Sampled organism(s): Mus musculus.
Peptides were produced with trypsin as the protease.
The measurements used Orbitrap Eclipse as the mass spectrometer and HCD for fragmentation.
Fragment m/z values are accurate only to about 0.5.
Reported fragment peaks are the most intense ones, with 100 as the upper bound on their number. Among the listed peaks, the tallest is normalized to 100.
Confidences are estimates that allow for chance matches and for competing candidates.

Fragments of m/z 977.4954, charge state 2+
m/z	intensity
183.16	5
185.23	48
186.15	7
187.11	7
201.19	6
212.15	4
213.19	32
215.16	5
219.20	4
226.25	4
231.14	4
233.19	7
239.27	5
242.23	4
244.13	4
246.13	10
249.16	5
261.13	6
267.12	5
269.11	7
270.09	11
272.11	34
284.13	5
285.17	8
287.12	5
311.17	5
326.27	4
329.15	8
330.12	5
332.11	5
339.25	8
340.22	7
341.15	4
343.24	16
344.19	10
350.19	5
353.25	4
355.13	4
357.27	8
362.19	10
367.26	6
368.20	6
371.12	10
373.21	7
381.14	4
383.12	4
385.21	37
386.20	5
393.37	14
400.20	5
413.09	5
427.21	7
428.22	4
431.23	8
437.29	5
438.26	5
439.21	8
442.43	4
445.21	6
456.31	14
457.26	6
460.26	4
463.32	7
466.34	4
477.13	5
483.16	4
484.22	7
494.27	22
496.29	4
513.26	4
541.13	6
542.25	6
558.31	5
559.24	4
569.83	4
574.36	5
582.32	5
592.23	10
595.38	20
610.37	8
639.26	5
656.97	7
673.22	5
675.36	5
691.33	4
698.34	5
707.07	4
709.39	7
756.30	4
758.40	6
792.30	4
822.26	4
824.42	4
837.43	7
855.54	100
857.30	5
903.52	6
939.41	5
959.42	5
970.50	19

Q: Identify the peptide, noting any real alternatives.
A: LVGDVGQTVDDPYTTFVK [99%]

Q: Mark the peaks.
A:
y2 246.13
y3 393.37
y4 494.27
y5 595.38
y6 758.40
y7 855.54
y8 970.50
b2 213.19
b3 270.09
b4 385.21
b5 484.22
y7-H2O 837.43
b4-H2O 367.26
b5-H2O 466.34
a2 185.23
a3 242.23
a4 357.27
a5 456.31
b4 M+1 386.20

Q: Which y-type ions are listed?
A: y2, y3, y4, y5, y6, y7 and y8.

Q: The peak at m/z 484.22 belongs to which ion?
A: You are looking at b5 at m/z 484.22, which corresponds to the first 5 residues (LVGDV), charge 1+.

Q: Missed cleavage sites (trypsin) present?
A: None present.

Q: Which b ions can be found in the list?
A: b2, b3, b4 and b5.